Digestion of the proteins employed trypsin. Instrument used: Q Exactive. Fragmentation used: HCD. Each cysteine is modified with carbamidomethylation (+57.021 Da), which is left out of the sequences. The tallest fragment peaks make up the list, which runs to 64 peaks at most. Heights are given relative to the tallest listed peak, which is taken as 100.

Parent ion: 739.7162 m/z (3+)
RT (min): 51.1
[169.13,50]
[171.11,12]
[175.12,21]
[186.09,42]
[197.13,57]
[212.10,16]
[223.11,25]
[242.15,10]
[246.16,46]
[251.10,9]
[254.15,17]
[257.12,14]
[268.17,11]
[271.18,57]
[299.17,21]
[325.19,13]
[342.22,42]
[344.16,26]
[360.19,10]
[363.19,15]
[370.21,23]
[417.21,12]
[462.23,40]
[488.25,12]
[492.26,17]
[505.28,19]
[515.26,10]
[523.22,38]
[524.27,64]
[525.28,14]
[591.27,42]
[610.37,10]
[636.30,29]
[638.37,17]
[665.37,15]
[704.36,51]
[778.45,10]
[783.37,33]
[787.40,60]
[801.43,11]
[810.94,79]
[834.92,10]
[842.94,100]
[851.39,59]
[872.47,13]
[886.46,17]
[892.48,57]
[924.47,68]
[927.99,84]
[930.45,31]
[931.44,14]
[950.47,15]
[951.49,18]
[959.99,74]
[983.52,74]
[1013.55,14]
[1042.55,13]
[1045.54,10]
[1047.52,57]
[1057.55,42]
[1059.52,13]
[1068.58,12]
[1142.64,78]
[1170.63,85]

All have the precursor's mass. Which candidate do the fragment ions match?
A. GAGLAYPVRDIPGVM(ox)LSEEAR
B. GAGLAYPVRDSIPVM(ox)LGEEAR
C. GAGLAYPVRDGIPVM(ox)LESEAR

Candidate C: GAGLAYPVRDGIPVM(ox)LESEAR. Count of matched b and y ions: 12 for A, 8 for B and 17 for C.

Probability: 99%
Annotation: 175.12: y1; 246.16: y2; 462.23: y4; 591.27: y5; 704.36: y6; 851.39: y7; 950.47: y8; 1047.52: y9; 524.27: y9^2; 842.94: y15^2; 924.47: y16^2; 959.99: y17^2; 186.09: b3; 299.17: b4; 370.21: b5; 1057.55: b11; 1170.63: b12; 223.11: y4-NH3^2; 787.40: y7-CH4SO; 886.46: y8-CH4SO; 983.52: y9-CH4SO; 492.26: y9-CH4SO^2; 810.94: y15-CH4SO^2; 892.48: y16-CH4SO^2; 927.99: y17-CH4SO^2; 951.49: y17-NH3^2; 515.26: b6-H2O; 271.18: a4; 342.22: a5; 1142.64: a12; 169.13: int. PV-CO; 171.11: int. GL; 197.13: int. PV; 242.15: int. AGL; 268.17: int. GIP; 344.16: int. PVM(ox); 360.19: int. YPV